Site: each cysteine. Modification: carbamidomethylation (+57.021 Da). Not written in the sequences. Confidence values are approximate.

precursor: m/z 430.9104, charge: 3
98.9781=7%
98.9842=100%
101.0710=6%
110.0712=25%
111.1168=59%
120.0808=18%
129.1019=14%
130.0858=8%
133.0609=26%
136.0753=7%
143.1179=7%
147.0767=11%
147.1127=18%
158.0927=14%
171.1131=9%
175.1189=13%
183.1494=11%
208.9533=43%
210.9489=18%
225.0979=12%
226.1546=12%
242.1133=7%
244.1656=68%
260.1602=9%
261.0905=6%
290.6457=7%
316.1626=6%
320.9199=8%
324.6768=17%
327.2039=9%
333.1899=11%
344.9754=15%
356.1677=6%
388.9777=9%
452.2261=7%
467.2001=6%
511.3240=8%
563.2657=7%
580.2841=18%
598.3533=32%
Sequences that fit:
  LSHNQLSGPIPK, probability 0.99
Modified residues: none
Bond coverage: 6 of 11
Precursor neutral mass: 1289.709 Da
Residues whose order the peaks leave open: L1-N4, G8-I10
Peak identities:
101.07 imm(Q)
110.07 imm(H)
129.10 y1-H2O+
130.09 y1-NH3+
147.11 y1+
226.15 y2-H2O+
242.11 int. SGP
244.17 y2+
290.65 b5++
452.23 b4+
467.20 int. SHNQ
511.32 y5+
580.28 b5+
598.35 y6+

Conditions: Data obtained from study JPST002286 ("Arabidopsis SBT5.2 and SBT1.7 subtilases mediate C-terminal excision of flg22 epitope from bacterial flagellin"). Sample details: organism: Arabidopsis thaliana; strain: Columbia; material: native 2D gel piece of submerged culture medium; genotype: wild type; medium: B5 liquid medium with 1% sucrose; extract: in-gel Lys-C/trypsin digest. The proteins had been digested by trypsin. How were the spectra acquired? On Q Exactive, using HCD.